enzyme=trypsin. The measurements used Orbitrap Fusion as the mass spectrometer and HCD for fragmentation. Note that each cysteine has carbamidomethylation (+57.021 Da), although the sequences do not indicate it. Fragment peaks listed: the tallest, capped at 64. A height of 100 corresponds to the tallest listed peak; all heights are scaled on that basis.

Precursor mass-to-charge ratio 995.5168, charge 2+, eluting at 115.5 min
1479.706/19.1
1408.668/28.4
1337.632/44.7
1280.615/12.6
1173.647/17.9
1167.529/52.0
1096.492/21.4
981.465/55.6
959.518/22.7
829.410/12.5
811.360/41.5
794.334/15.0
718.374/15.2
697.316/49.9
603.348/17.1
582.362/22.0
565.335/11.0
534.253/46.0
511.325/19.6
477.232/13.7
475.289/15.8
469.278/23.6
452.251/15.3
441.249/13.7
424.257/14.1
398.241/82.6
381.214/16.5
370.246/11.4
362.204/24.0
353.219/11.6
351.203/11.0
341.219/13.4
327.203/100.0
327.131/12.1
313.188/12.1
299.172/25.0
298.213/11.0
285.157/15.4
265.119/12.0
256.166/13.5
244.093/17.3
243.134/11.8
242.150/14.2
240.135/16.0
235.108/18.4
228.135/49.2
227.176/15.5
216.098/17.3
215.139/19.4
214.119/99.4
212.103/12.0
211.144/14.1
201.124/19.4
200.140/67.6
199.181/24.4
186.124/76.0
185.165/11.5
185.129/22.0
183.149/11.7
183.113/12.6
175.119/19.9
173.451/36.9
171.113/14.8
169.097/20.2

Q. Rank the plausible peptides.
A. NVIALAAGIADGLNYGDNTK
Estimated probability: 99%

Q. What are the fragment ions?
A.
327.203,b(3)
214.119,b(2)
398.241,b(4)
186.124,a(2)
200.140,int LN-CO
981.465,y(9)
1167.529,y(11)
697.316,y(6)
228.135,int LN
534.253,y(5)
1337.632,y(13)
811.360,y(7)
1408.668,y(14)
362.204,y(3)
185.129,int IA
582.362,b(6)
1096.492,y(10)
511.325,b(5)
1479.706,y(15)
216.098,int NT
244.093,int ADG
381.214,b(4)-NH3
285.157,int GLN
794.334,y(7)-NH3
171.113,int GI
242.150,int AGI
477.232,y(4)
256.166,int ALA
1280.615,y(12)
313.188,int LAAG
370.246,a(4)
298.213,int IAL
565.335,b(6)-NH3

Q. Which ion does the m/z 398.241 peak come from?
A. You are looking at b(4) at m/z 398.241, which corresponds to the first 4 residues (NVIA), charge 1+.

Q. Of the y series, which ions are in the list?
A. y3, y4, y5, y6, y7, y9, y10, y11, y12, y13, y14 and y15.